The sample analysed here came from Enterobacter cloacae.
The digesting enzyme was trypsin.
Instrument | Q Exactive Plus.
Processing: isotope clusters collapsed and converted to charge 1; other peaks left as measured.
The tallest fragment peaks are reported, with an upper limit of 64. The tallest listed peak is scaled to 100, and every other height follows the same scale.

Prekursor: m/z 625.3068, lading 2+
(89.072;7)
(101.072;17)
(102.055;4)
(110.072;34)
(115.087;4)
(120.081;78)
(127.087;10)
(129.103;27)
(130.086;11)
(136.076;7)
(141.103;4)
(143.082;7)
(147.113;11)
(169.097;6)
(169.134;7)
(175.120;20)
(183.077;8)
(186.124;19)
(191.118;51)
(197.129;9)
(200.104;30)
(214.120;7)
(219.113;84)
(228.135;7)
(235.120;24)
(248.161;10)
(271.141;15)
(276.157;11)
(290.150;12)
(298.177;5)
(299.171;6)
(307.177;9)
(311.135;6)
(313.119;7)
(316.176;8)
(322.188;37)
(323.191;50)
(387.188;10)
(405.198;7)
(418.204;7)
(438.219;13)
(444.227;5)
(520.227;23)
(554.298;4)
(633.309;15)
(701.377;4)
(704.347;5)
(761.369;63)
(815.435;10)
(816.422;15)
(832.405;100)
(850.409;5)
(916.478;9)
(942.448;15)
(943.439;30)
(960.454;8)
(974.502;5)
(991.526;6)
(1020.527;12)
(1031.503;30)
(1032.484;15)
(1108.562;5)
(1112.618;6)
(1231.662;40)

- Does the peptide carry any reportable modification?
  Negative.

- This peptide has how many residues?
  12 residues long.

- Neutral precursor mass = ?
  Neutral mass = 2 × (m/z − 1.00728) = 1248.599 Da.

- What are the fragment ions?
  y1 +K 147.113 | y2 +E 276.157 | y3 +E 405.198 | y4 +D 520.227 | y5 +I 633.309 | y6 +A 704.347 | y7 +G 761.369 | y8 +A 832.405 | y10 +AQ 1031.503 | b2 +FA 219.113 | b3 +A 290.150 | b4 +Q 418.204 | y1-18 129.103 | y1-17 130.086 | y3-18 387.188 | y9-18 942.448 | y9-17 943.439 | a2 191.118 | internal AA-28 115.087 | internal AA 143.082 | internal AQ 200.104 | internal AAQ 271.141 | Q immonium 101.072 | E immonium 102.055 | F immonium 120.081

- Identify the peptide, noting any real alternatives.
  FAAQAGAIDEEK (confident, 99%)

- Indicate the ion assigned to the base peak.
  m/z 832.405 is y8: the last 8 residues (AGAIDEEK), charge 1+.